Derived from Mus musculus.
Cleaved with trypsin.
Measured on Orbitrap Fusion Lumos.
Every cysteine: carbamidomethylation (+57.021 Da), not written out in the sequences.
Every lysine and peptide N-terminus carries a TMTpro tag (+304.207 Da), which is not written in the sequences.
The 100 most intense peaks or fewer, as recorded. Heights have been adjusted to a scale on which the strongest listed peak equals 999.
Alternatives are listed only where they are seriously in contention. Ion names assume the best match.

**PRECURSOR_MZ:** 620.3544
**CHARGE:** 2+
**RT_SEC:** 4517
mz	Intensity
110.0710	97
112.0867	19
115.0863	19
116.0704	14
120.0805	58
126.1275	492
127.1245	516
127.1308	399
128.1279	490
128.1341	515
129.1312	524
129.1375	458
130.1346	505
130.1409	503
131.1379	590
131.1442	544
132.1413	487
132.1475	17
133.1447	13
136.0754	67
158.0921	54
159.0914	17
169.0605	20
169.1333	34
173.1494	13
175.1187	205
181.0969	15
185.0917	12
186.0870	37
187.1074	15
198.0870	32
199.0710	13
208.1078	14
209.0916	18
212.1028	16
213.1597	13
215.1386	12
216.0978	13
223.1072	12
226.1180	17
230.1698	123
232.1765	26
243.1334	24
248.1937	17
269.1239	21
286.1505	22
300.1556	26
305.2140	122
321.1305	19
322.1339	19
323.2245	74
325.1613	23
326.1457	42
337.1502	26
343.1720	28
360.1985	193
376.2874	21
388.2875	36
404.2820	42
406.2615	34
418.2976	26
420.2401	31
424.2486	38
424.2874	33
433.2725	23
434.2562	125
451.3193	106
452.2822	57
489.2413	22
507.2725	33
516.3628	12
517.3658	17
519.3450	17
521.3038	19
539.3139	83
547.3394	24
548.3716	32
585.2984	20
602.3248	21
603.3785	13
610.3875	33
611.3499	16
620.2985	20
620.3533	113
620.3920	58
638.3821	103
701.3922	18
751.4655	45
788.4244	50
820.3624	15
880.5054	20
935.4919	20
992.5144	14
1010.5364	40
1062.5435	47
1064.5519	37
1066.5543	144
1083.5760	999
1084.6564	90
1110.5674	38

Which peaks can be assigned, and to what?
y1 +R at 175.1187, y3 +GQ at 360.1985, y4 +E at 489.2413, y5 +L at 602.3248, y6 +V at 701.3922, y7 +S at 788.4244, b1 +F at 452.2822, b2 +S at 539.3139, b3 +V at 638.3821, b4 +L at 751.4655, b5 +E at 880.5054, y1-NH3 at 158.0921, y2-NH3 at 286.1505, y3-NH3 at 343.1720, y5-NH3 at 585.2984, b2-H2O at 521.3038, a1 at 424.2874, a3 at 610.3875, precursor-H2O^2 at 611.3499, precursor^2 at 620.3533, internal-LEG at 300.1556, imm(R-NH3) at 112.0867, imm(F) at 120.0805, tag ion at 305.2140, tag reporter at 126.1275, tag reporter at 127.1245, tag reporter at 127.1308, tag reporter at 128.1279, tag reporter at 128.1341, tag reporter at 129.1312, tag reporter at 129.1375, tag reporter at 130.1346, tag reporter at 130.1409, tag reporter at 131.1379, tag reporter at 131.1442, tag reporter at 132.1413, tag reporter at 132.1475, tag reporter at 133.1447

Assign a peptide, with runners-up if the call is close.
- FSVLEGQR (prob. 99%)

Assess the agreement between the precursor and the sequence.
-0.1 ppm, based on a calculated m/z of 620.3545.